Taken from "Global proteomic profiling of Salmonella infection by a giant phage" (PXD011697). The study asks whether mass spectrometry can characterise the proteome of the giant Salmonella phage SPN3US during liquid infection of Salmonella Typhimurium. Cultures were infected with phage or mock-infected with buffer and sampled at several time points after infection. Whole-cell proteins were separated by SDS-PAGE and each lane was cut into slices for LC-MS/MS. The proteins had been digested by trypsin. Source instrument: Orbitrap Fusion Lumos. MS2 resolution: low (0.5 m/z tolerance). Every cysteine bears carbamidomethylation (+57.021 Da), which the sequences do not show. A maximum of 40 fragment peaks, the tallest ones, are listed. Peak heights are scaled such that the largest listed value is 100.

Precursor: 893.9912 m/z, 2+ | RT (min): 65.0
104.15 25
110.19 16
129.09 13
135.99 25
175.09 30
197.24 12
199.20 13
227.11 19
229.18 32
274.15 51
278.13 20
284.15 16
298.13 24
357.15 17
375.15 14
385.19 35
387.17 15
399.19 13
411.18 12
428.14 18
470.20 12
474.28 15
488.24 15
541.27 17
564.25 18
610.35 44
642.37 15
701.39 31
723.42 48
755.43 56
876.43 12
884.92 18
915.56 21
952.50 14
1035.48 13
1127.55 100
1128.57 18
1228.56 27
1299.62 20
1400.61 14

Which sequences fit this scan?
AAMLTATPDVDKVVLSR [0.99]

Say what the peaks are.
m/z 104.15: imm M
m/z 175.09: y1
m/z 274.15: b3
m/z 357.15: y3-H2O
m/z 375.15: y3
m/z 387.17: b4
m/z 470.20: b5-H2O
m/z 474.28: y4
m/z 488.24: b5
m/z 541.27: b6-H2O
m/z 564.25: y10^2
m/z 642.37: b7-H2O
m/z 701.39: y6
m/z 884.92: precursor-H2O^2
m/z 915.56: y8
m/z 1127.55: y10
m/z 1128.57: y10 13C
m/z 1228.56: y11
m/z 1299.62: y12
m/z 1400.61: y13

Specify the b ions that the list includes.
b3, b4 and b5.

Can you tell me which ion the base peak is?
mz=1127.55; ion=y10; description=the last 10 residues (PDVDKVVLSR), charge 1+